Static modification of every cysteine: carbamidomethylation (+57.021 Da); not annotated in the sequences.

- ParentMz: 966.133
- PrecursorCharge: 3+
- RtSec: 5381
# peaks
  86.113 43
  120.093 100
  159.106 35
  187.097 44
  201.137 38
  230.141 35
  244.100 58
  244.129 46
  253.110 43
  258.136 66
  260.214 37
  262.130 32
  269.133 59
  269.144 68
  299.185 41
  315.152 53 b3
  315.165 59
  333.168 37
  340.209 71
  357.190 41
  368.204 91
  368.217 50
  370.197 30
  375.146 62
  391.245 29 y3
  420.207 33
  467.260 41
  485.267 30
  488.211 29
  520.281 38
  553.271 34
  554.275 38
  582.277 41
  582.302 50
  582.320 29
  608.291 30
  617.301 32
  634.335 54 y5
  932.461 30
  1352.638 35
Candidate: AWGLSSTPGNVMDIFGPSFNAINEMIK [0.60]
Precursor neutral mass: 2895.377 Da

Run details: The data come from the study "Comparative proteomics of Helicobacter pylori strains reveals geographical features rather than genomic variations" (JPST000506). Sample details: organism: Helicobacter pylori. Proteins were cut into peptides with trypsin.